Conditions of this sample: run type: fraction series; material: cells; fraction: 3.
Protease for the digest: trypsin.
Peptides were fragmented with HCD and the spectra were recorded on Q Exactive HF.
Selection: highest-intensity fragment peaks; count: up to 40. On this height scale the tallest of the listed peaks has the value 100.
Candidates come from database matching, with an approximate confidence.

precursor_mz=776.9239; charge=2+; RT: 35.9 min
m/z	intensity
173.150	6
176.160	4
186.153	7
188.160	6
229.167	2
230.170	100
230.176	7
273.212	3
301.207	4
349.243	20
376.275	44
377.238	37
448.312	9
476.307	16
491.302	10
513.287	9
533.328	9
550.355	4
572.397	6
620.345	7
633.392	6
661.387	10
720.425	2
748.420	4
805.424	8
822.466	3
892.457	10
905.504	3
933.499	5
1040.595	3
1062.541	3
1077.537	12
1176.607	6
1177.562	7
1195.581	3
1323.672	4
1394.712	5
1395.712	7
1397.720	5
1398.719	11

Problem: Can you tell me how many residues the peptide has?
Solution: Peptide length = 10 residues.

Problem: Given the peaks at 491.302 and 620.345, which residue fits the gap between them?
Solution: The residue matching the gap of 129.043 is glutamate (E), residue mass 129.043.

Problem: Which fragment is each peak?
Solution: y1 (376.275), y2 (491.302), y3 (620.345), y5 (805.424), y6 (892.457), y8 (1077.537), y9 (1176.607), b1 (377.238), b2 (476.307), b3 (533.328), b4 (661.387), b5 (748.420), b7 (933.499), b8 (1062.541), b9 (1177.562), a1 (349.243), a2 (448.312), a4 (633.392), a5 (720.425), a7 (905.504), tag ion (230.170)

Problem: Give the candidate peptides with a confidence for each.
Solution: [TMT6plex]-FVGQSGQEDK[TMT6plex]
Certainty: 99%

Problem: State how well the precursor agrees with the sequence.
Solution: The expected m/z is 776.9222, making the error +2.2 ppm.